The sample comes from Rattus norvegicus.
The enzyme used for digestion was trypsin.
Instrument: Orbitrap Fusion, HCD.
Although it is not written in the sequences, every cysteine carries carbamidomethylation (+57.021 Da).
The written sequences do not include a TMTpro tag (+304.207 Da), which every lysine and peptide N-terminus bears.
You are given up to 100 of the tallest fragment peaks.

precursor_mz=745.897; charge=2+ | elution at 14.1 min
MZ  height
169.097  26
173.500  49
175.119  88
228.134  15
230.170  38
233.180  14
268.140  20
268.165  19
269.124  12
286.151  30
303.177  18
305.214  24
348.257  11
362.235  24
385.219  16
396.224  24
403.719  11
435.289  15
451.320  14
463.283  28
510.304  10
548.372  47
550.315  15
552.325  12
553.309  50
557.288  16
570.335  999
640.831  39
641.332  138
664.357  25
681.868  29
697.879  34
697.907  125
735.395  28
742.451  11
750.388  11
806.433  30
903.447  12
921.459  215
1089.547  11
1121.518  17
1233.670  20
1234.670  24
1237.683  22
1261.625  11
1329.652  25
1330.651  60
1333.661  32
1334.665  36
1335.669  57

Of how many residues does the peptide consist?
13 residues long.

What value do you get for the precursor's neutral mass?
The neutral mass is 1489.779 Da, from (m/z − 1.00728) × 2.

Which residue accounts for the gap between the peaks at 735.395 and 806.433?
The peaks are 71.038 apart, matching alanine (A) with residue mass 71.037.

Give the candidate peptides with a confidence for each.
GTSGGAADPAVQR
Assignment confidence: 99%
Runners-up: none

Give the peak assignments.
| m/z | ion |
|---|---|
| 570.335 | y5 |
| 921.459 | b8 |
| 175.119 | y1 |
| 553.309 | y5-NH3 |
| 286.151 | y2-NH3 |
| 806.433 | b7 |
| 735.395 | b6 |
| 463.283 | b2 |
| 169.097 | PA internal |
| 664.357 | b5 |
| 305.214 | cleaved tag |
| 396.224 | PAVQ internal |
| 362.235 | b1 |
| 268.165 | PAV internal |
| 303.177 | y2 |
| 385.219 | y3-NH3 |
| 550.315 | b3 |
| 228.134 | VQ internal |
| 435.289 | a2 |
| 903.447 | b8-H2O |
| 1089.547 | b10 |